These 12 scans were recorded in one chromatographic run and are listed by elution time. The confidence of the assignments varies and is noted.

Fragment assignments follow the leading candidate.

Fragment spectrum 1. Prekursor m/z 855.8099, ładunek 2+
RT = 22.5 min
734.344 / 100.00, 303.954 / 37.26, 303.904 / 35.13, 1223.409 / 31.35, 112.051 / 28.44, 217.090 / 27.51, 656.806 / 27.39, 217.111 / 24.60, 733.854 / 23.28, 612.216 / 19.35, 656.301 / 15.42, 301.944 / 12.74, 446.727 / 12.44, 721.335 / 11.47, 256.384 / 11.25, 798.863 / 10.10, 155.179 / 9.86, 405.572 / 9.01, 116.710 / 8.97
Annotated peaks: 1223.409: y9, 612.216: y9++
Best match: ESEAAPSSC(cam)C(cam)C(cam)HC(cam)R (confidence 0.60)
Observed mass: 1709.605 Da

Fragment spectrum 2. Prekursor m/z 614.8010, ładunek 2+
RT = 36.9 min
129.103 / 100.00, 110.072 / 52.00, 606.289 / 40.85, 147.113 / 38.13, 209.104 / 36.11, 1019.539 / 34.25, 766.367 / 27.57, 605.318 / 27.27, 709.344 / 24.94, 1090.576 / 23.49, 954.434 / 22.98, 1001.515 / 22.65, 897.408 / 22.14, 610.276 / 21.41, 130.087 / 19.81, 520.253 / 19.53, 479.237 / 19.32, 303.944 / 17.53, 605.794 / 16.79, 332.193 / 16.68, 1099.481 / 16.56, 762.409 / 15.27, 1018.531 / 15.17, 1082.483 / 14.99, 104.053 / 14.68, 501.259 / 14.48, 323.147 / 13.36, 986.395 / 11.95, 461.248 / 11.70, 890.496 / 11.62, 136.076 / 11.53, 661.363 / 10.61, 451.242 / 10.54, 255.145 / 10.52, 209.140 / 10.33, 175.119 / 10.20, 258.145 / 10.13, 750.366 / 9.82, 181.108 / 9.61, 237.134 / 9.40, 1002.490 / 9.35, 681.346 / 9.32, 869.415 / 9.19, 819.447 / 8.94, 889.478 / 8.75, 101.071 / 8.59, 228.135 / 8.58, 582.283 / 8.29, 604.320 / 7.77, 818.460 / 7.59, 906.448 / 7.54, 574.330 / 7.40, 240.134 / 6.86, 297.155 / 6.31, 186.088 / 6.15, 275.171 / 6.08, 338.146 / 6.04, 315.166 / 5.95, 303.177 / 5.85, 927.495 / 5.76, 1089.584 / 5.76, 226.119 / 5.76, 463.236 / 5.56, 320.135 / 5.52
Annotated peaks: 147.113: y1, 275.171: y2, 461.248: y3, 610.276: b5, 954.434: b8, 1082.483: b9, 129.103: y1-H2O, 130.087: y1-NH3, 258.145: y2-NH3, 582.283: a5, 605.794: prec-H2O++, 606.289: prec-NH3++, 101.071: Q immonium, 110.072: H immonium
Best match: HC(cam)LAQGTWQK (confidence 0.90)
Modifications: carbamidomethylation on C2
Bond coverage: 4 of 9
Observed mass: 1227.587 Da

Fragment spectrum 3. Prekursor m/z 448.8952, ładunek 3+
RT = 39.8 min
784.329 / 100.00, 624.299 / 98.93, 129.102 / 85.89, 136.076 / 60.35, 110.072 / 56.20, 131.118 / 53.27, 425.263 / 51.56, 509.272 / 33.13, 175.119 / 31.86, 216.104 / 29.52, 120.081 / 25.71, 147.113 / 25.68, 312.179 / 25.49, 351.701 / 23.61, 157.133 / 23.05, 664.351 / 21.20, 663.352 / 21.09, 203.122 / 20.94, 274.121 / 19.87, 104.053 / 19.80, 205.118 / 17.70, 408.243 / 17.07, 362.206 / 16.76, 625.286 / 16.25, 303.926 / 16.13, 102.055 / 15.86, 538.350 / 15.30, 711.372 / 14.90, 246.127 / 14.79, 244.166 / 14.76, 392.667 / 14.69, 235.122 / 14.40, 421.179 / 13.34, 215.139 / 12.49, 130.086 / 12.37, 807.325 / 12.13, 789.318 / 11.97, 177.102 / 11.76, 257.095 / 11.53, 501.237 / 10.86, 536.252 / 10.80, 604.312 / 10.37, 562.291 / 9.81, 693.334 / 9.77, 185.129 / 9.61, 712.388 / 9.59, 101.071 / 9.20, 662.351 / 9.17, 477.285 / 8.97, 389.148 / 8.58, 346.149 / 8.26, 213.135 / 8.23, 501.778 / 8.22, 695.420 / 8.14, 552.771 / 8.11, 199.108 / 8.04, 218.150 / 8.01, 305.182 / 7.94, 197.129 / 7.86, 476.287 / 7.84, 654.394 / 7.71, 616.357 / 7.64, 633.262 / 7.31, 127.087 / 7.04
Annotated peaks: 175.119: y1, 312.179: y2, 425.263: y3, 213.135: y3++, 538.350: y4, 604.312: y11++, 235.122: b2, 421.179: b4, 633.262: b6, 807.325: b8, 408.243: y3-NH3, 346.149: b3-H2O, 789.318: b8-H2O, 102.055: E immonium, 110.072: H immonium
Best match: HPEGPDSSILHR (confidence 0.99)
Modifications: none
Bond coverage: 8 of 11
Observed mass: 1343.664 Da
Probable co-eluting peptide: LC(cam)DFGSAK (2+, m/z 449.21): 147.113: y1, 218.150: y2, 274.121: b2, 305.182: y3, 362.206: y4, 389.148: b3, 509.272: y5, 624.299: y6, 784.329: y7

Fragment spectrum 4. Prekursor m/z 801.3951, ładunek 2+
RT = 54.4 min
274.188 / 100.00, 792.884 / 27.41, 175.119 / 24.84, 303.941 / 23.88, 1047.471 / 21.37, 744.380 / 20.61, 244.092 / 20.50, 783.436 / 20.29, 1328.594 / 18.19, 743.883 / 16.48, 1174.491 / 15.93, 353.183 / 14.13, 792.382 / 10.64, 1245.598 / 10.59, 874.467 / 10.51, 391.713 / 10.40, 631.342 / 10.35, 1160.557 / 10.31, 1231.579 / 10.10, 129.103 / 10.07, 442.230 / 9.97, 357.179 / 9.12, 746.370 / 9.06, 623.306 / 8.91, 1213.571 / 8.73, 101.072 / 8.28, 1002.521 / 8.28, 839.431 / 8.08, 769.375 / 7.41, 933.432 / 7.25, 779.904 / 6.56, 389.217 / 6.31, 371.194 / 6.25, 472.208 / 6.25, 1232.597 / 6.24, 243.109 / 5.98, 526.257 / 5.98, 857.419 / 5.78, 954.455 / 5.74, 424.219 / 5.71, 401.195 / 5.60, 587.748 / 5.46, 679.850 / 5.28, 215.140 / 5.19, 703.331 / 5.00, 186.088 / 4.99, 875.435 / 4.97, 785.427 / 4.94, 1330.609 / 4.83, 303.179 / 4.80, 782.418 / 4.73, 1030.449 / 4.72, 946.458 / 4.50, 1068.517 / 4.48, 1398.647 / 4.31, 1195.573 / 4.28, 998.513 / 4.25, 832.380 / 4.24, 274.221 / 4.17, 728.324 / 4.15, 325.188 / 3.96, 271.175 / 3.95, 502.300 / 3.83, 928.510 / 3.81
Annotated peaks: 175.119: y1, 303.179: y2, 703.331: y6, 832.380: y7, 933.432: y8, 1047.471: y9, 1160.557: y10, 371.194: b3, 442.230: b4, 1030.449: y9-NH3, 1213.571: y11-H2O, 353.183: b3-H2O, 424.219: b4-H2O, 215.140: a2, 792.382: prec-H2O++, 792.884: prec-NH3++, 101.072: Q immonium
Best match: ELQALNTEEAAEQR (confidence 0.99)
Modifications: none
Bond coverage: 8 of 13
Observed mass: 1600.776 Da

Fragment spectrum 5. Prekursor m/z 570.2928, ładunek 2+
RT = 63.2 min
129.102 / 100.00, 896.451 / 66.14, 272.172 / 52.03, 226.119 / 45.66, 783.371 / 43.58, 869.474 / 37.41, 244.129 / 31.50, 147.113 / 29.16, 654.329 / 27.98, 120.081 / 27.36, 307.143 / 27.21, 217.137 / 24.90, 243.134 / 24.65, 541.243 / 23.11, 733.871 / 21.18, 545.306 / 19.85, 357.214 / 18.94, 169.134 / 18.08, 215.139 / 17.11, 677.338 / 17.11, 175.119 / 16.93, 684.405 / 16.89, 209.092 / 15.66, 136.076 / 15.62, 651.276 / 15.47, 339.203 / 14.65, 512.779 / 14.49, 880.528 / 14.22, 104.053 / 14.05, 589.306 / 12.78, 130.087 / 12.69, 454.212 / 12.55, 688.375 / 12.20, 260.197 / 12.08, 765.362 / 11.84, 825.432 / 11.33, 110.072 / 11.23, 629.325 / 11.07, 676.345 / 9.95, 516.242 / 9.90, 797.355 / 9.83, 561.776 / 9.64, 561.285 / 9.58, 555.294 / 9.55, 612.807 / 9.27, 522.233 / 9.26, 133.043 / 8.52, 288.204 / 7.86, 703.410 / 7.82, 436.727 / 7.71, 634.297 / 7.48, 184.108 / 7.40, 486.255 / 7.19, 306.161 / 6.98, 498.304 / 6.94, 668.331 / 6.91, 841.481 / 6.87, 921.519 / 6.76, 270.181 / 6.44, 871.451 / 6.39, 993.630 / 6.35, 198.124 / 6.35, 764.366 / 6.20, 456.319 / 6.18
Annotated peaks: 147.113: y1, 307.143: y2, 454.212: y3, 541.243: y4, 654.329: y5, 783.371: y6, 896.451: y7, 512.779: y8++, 244.129: b2, 357.214: b3, 486.255: b4, 129.102: y1-H2O, 130.087: y1-NH3, 765.362: y6-H2O, 226.119: b2-H2O, 339.203: b3-H2O, 561.285: prec-H2O++, 561.776: prec-NH3++, 120.081: F immonium, 133.043: C(cam) immonium
Best match: DKLELSFC(cam)K (confidence 0.99)
Modifications: carbamidomethylation on C8
Bond coverage: 8 of 8
Observed mass: 1138.571 Da

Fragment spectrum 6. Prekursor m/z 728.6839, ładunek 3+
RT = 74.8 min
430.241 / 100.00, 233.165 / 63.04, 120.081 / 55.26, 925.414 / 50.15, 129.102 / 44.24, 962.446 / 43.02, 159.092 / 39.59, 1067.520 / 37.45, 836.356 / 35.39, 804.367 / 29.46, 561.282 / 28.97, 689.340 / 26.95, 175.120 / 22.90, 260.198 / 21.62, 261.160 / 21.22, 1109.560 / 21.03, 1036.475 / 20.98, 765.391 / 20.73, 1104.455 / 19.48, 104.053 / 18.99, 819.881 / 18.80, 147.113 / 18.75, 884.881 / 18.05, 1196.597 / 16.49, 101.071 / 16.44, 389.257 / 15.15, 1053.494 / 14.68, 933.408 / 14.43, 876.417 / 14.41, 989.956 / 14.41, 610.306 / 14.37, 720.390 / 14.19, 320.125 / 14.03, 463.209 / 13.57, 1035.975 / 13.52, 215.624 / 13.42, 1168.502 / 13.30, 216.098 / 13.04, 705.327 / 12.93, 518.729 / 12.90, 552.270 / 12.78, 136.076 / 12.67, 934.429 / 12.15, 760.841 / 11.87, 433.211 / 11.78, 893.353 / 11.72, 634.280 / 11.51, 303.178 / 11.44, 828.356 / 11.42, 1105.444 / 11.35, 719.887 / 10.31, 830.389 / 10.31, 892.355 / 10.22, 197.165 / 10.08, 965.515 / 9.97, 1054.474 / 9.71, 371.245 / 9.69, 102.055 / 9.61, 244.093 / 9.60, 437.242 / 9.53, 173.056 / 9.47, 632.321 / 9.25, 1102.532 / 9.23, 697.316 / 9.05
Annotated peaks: 175.120: y1, 303.178: y2, 634.280: y5, 828.356: y7, 925.414: y8, 463.209: y8++, 1168.502: y10, 705.327: y12++, 819.881: y14++, 876.417: y15++, 962.446: y17++, 1035.975: y18++, 261.160: b2, 433.211: b4, 518.729: y9-NH3++, 760.841: y13-NH3++, 233.165: a2, 320.125: internal-FGD, 101.071: Q immonium, 102.055: E immonium, 120.081: F immonium, 1036.475: y18++ iso1
Best match: IFGDLTQQLDQPGHSDEQR (confidence 0.99)
Modifications: none
Bond coverage: 11 of 18
Observed mass: 2183.030 Da

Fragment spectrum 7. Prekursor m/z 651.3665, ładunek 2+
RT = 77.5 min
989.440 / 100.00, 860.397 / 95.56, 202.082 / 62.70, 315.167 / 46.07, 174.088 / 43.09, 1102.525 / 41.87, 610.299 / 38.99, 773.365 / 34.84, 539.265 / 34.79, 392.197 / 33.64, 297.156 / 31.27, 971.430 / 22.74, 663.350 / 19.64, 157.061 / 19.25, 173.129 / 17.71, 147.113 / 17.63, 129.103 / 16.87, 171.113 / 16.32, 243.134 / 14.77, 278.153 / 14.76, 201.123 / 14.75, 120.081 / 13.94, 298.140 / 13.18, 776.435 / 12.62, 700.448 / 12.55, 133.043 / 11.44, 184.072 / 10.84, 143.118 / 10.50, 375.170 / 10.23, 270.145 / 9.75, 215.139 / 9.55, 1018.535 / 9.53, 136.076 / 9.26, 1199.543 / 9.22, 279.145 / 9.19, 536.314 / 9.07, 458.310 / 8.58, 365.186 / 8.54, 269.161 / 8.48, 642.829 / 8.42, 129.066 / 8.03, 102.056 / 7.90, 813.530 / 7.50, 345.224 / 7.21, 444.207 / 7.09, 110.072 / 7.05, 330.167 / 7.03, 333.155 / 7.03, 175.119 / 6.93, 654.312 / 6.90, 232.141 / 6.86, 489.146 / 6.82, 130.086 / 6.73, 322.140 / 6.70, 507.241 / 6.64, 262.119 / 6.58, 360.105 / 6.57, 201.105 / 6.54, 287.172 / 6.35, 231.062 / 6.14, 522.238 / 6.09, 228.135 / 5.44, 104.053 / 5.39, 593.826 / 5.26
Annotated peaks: 147.113: y1, 278.153: y2, 365.186: y3, 663.350: y6, 776.435: y7, 1018.535: y9, 171.113: b2, 129.103: y1-H2O, 130.086: y1-NH3, 143.118: a2, 104.053: M immonium
Best match: VALNQIGQISMK (confidence 0.90)
Modifications: none
Bond coverage: 7 of 11
Observed mass: 1300.718 Da
Probable co-eluting peptide: NSLESYAFNMK (2+, m/z 652.30): 202.082: b2, 315.167: b3, 392.197: y3, 444.207: b4, 539.265: y4, 610.299: y5, 773.365: y6, 860.397: y7, 989.440: y8, 1102.525: y9

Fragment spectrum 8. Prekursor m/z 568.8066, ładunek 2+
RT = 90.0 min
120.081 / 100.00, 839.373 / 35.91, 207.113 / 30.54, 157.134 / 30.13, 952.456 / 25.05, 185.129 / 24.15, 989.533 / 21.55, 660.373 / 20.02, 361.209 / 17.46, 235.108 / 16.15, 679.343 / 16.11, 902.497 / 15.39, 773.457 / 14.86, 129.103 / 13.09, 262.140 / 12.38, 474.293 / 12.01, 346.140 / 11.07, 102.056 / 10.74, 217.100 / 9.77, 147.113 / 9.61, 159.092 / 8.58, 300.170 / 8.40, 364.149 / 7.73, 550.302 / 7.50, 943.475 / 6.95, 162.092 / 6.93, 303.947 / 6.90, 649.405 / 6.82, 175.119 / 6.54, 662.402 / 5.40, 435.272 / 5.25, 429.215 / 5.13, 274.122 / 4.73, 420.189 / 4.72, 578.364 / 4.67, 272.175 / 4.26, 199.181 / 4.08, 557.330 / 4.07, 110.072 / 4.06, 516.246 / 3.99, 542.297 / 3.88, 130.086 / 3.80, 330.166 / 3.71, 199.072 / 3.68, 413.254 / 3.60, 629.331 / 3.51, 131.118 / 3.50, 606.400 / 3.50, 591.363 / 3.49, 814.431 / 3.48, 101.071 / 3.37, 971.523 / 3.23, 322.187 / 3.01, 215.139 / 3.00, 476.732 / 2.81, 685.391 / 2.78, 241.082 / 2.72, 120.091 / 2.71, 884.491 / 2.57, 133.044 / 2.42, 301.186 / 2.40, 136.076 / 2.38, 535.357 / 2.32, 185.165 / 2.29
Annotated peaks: 147.113: y1, 262.140: y2, 361.209: y3, 474.293: y4, 660.373: y5, 773.457: y6, 902.497: y7, 989.533: y8, 235.108: b2, 364.149: b3, 129.103: y1-H2O, 130.086: y1-NH3, 884.491: y7-H2O, 971.523: y8-H2O, 217.100: b2-H2O, 346.140: b3-H2O, 207.113: a2, 272.175: internal-LW-CO, 300.170: internal-LW, 330.166: internal-SEL, 413.254: internal-LWI, 429.215: internal-ELW, 516.246: internal-SELW, 542.297: internal-ELWI, 102.056: E immonium, 120.081: F immonium, 159.092: W immonium
Best match: FSELWIVDK (confidence 0.99)
Modifications: none
Bond coverage: 8 of 8
Observed mass: 1135.599 Da
Probable co-eluting peptide: ALLC(cam)EDLFR (2+, m/z 568.80): 175.119: y1, 185.129: b2, 322.187: y2, 435.272: y3, 550.302: y4, 679.343: y5, 839.373: y6, 952.456: y7

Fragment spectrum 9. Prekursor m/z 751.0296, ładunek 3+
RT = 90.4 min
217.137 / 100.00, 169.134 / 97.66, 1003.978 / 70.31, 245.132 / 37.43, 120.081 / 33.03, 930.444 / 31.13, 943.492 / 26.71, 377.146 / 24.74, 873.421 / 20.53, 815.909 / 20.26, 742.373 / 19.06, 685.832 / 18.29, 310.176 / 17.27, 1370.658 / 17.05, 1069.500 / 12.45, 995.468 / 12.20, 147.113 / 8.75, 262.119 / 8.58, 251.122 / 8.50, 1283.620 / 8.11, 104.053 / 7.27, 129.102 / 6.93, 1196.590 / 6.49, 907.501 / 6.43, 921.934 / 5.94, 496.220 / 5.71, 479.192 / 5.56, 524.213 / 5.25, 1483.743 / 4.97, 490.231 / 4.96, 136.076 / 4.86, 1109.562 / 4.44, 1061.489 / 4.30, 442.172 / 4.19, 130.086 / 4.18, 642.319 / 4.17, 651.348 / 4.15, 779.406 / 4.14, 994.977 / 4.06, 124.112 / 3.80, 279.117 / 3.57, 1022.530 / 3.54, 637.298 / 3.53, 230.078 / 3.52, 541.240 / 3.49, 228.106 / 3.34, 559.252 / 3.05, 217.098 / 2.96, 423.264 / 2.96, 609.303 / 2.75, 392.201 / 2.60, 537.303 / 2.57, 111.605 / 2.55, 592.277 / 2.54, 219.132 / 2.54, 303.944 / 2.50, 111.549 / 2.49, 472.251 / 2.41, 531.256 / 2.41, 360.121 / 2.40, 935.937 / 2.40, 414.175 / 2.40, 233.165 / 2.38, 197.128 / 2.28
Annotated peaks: 147.113: y1, 310.176: y2, 423.264: y3, 537.303: y4, 651.348: y5, 779.406: y6, 907.501: y7, 1022.530: y8, 1109.562: y9, 1196.590: y10, 1283.620: y11, 642.319: y11++, 1370.658: y12, 685.832: y12++, 1483.743: y13, 742.373: y13++, 815.909: y14++, 873.421: y15++, 930.444: y16++, 1003.978: y17++, 1069.500: y18++, 245.132: b2, 392.201: b3, 129.102: y1-H2O, 130.086: y1-NH3, 921.934: y16-NH3++, 994.977: y17-H2O++, 995.468: y17-NH3++, 217.137: a2, 230.078: internal-ND, 251.122: internal-MF-CO, 262.119: internal-FN, 279.117: internal-MF, 377.146: internal-FND, 490.231: internal-NDFL, 524.213: internal-FNDF, 104.053: M immonium, 120.081: F immonium, 136.076: Y immonium
Best match: LMFNDFLSSSSDKQNNLYK (confidence 0.99)
Modifications: none
Bond coverage: 18 of 18
Observed mass: 2250.067 Da

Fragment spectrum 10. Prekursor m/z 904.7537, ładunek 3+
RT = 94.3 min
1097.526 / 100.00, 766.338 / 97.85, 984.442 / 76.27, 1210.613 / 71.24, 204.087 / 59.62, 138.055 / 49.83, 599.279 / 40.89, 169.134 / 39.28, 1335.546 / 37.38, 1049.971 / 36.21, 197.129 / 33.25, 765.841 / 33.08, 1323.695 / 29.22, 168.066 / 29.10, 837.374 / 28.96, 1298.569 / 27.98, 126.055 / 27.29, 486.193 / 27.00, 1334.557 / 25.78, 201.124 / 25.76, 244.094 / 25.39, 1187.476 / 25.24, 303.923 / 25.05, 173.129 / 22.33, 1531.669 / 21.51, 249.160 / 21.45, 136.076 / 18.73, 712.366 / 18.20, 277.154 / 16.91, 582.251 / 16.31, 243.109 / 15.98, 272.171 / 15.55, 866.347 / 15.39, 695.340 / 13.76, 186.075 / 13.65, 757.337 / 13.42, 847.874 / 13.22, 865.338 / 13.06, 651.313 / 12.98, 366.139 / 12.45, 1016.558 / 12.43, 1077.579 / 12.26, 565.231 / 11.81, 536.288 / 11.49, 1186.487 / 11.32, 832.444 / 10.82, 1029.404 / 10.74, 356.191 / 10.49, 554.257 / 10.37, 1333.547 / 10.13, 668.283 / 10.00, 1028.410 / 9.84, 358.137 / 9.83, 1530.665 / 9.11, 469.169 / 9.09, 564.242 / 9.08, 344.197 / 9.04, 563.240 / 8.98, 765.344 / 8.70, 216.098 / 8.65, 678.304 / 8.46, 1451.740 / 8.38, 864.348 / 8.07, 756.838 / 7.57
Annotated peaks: 864.348: y6, 1298.569: y10, 1049.971: y17++, 201.124: b2, 173.129: a2, 136.076: Y immonium
Best match: SLLDGQPC(cam)STELLPTVHC(cam)YC(cam)FSK (confidence 0.60)
Observed mass: 2711.239 Da
Probable co-eluting peptide: NENQLIIFADDTYPR (2+, m/z 904.94): 244.094: b2, 272.171: y2, 358.137: b3, 486.193: b4, 599.279: b5, 651.313: y5, 712.366: b6, 766.338: y6, 837.374: y7, 984.442: y8, 1097.526: y9, 1210.613: y10, 1323.695: y11

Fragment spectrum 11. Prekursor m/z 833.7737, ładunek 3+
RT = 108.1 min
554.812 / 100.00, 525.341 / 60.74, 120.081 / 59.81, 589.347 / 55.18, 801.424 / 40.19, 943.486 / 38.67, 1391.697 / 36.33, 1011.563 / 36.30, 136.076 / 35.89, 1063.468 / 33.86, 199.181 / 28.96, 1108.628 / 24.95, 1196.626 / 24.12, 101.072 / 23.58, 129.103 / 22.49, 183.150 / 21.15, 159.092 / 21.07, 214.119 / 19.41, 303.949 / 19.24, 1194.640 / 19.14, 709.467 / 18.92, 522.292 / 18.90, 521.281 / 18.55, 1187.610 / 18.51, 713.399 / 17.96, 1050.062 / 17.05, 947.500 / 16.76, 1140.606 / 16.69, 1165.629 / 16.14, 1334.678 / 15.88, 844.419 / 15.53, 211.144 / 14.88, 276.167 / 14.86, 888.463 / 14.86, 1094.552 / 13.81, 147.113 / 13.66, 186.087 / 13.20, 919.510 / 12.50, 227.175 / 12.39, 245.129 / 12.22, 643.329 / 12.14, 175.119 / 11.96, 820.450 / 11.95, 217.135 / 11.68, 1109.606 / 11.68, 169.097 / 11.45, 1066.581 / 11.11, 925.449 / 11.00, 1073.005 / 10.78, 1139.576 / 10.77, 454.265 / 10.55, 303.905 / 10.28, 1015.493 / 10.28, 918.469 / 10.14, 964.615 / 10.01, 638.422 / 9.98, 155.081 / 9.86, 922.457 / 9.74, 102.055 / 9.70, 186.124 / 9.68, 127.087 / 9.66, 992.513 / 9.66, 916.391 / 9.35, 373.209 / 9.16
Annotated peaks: 175.119: y1, 589.347: y5, 801.424: y7, 1011.563: y9, 554.812: y10++, 1165.629: y11, 844.419: b8, 943.486: b9, 1187.610: b11, 1334.678: b12, 1391.697: b13, 169.097: b2-H2O, 643.329: internal-PFFGPP, 120.081: F immonium
Best match: VSVTARDDVPFFGPPLPDPAVFR (confidence 0.90)
Modifications: none
Bond coverage: 9 of 22
Observed mass: 2498.299 Da

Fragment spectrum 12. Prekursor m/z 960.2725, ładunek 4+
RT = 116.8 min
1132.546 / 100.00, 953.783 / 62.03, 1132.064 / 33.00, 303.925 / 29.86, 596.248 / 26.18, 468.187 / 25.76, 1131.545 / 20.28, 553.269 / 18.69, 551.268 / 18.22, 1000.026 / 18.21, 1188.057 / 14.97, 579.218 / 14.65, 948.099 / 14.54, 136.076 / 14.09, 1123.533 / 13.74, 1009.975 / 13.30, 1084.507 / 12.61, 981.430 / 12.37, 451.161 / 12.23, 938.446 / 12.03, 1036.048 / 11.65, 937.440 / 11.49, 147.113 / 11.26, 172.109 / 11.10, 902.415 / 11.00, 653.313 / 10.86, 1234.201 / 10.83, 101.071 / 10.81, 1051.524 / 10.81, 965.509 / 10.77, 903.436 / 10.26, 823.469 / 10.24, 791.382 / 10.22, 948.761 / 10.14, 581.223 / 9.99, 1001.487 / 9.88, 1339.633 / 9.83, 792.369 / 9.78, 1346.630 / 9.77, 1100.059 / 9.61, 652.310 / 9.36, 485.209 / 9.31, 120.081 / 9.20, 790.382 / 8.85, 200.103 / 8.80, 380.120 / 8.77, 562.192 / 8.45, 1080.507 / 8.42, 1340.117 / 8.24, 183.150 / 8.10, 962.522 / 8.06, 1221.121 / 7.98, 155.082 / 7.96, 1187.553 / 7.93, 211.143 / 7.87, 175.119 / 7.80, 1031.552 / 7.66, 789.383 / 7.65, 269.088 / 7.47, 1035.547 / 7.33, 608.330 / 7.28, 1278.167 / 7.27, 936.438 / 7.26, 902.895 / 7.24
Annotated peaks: 175.119: y1, 965.509: y8, 608.330: y10++, 1000.026: y17++, 1035.547: y18++, 1100.059: y19++, 1221.121: y21++, 1031.552: y27+++, 101.071: Q immonium, 120.081: F immonium, 136.076: Y immonium, 1036.048: y18++ iso1
Best match: SREIFLSQPILLELEAPLKIC(cam)GDIHGQYTDLLR (confidence 0.90)
Modifications: carbamidomethylation on C21
Bond coverage: 8 of 32
Observed mass: 3837.061 Da

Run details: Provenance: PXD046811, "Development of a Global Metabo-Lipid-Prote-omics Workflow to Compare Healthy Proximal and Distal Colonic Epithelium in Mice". The sample was obtained from Mus musculus. Recorded for this sample: genotype: wild type; health: healthy. Digestion was done with trypsin. The spectra come from Q Exactive HF-X, and fragmentation was by HCD.